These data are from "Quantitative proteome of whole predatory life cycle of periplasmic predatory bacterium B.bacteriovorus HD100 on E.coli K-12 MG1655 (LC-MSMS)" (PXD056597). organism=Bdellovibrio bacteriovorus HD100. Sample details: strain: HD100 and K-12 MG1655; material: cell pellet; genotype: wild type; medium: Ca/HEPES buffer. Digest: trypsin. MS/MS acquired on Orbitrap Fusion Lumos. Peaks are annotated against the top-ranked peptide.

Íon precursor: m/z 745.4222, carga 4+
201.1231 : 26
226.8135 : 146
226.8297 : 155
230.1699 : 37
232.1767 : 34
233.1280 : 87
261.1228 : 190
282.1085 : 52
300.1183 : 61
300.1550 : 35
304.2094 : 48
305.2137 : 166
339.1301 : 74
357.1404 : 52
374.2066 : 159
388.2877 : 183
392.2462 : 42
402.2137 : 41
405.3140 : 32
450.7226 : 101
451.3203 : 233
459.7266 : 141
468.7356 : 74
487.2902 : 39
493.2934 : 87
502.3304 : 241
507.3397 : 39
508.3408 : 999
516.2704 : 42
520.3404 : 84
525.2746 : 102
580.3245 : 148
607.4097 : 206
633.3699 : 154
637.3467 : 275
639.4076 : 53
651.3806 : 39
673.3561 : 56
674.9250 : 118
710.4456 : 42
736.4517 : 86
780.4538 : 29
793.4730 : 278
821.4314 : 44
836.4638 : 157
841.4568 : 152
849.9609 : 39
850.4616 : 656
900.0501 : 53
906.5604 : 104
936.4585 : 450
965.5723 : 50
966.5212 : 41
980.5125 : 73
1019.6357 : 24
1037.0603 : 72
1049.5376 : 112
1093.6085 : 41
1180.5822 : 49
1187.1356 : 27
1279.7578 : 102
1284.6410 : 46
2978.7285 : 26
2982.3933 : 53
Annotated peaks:
y1 +K[TMTpro] 451.3203
y2 +G 508.3408
y3 +V 607.4097
y3++ 304.2094
y4 +E 736.4517
y5 +G 793.4730
y6 +L 906.5604
y7 +I 1019.6357
y9 +PY 1279.7578
y11++ +SK[TMTpro] 900.0501
y12++ +M 965.5723
b1 +[TMTpro]-S 392.2462
b2 +T 493.2934
b3 +S 580.3245
b4 +G 637.3467
b6 +PS 821.4314
b7 +D 936.4585
b8 +L 1049.5376
b9 +M 1180.5822
b11++ +SK[TMTpro] 850.4616
b13++ +PY 980.5125
b14++ +I 1037.0603
b15++ +L 1093.6085
b11-H2O++ 841.4568
int(PY-CO) 233.1280
int(PY) 261.1228
int(PSD-H2O) 282.1085
int(PSD) 300.1183
int(LGE) 300.1550
int(GPSD) 357.1404
int(PYI) 374.2066
int(PYIL) 487.2902
int(SK[TMTpro]-H2O) 502.3304
int(SK[TMTpro]) 520.3404
int(MSK[TMTpro]-H2O) 633.3699
int(MSK[TMTpro]) 651.3806
int(PYILGE) 673.3561
int(SK[TMTpro]PY) 780.4538
whole tag 305.2137
Suggested sequence: [TMTpro]-STSGPSDLMSK[TMTpro]PYILGEVGK[TMTpro]
Estimated probability: 99%
Competing matches: nothing close
Mods: a TMTpro tag on the N-terminus, a TMTpro tag on K11 and a TMTpro tag on K20
Calculated mass: 2977.6616 Da
Error: -0.6 ppm
Explained intensity: 76%
Bond coverage: 16 of 19
Species: Bdellovibrio bacteriovorus
Neutral mass: 2977.660 Da